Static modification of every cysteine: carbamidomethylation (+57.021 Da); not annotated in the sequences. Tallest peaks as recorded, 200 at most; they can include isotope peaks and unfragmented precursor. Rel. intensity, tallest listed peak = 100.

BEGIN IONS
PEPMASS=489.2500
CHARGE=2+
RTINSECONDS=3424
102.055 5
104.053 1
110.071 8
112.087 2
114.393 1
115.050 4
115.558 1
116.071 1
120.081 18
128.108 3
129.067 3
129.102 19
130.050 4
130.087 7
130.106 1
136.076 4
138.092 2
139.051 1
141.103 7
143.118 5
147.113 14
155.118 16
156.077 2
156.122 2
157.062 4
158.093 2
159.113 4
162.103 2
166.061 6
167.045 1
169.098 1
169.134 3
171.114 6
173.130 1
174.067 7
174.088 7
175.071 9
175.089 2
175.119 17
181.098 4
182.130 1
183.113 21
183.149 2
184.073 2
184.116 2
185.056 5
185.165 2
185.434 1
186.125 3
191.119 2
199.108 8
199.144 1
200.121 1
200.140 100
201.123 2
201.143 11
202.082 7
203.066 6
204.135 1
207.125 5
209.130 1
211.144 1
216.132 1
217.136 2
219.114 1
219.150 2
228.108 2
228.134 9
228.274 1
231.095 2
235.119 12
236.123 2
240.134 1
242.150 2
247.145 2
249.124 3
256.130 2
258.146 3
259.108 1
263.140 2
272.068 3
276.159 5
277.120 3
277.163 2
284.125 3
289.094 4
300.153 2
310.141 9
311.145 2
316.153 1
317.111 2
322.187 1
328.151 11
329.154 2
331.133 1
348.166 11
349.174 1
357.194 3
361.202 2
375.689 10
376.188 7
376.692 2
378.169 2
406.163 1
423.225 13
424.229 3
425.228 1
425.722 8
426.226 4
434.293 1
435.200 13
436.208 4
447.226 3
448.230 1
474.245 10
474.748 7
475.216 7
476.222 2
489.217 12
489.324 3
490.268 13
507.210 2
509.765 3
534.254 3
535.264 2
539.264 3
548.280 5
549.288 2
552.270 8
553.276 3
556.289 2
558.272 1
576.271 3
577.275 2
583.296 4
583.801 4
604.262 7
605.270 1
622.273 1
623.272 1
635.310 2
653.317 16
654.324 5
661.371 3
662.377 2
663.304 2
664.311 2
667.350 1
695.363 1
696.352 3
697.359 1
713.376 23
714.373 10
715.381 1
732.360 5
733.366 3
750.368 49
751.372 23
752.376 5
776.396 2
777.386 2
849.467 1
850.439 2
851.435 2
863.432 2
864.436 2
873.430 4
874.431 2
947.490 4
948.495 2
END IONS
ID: NLPTEFEK
Confidence: 0.99
Formula: C44H68N10O15
Precursor mass error: -1.1 ppm
Share of listed intensity explained: 44%
Bond coverage: 6 of 7
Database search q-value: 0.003
Protein match: Density-regulated protein (101745156, A0A8R1WLG0)
Species: Bombyx mori
Neutral mass: 976.485 Da
Stretches of unproven order: N1-L2
Assignments: 147.113 y_1, 276.159 y_2, 423.225 y_3, 552.270 y_4, 653.317 y_5, 750.368 y_6, 375.689 y_6²⁺, 228.134 b_2, 129.102 y_1-H2O, 130.087 y_1-NH3, 258.146 y_2-H2O, 534.254 y_4-H2O, 635.310 y_5-H2O, 732.360 y_6-H2O, 200.140 a_2, 310.141 int PTE-H2O, 328.151 int PTE, 378.169 int TEF, 406.163 int EFE, 507.210 int TEFE, 604.262 int PTEFE, 102.055 E immonium, 120.081 F immonium, 130.106 y_1-H2O isotope, 201.143 a_2 isotope, 277.163 y_2 isotope, 311.145 int PTE-H2O isotope, 329.154 int PTE isotope, 376.188 y_6²⁺ isotope, 376.692 y_6²⁺ 2nd isotope, 424.229 y_3 isotope, 425.228 y_3 2nd isotope, 553.276 y_4 isotope, 605.270 int PTEFE isotope, 654.324 y_5 isotope, 733.366 y_6-H2O isotope, 751.372 y_6 isotope, 752.376 y_6 2nd isotope

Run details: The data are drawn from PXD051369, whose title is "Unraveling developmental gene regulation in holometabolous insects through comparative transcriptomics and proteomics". The sample comes from Bombyx mori. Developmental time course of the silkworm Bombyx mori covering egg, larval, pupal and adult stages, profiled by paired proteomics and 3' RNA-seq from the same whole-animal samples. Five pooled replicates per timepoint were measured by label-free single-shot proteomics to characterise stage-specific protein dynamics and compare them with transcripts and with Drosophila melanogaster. Experimental condition: material: whole animal; time: egg, freshly laid (white); stage: egg. For digestion, trypsin was used. Spectra from Orbitrap Exploris 480, fragmentation method HCD.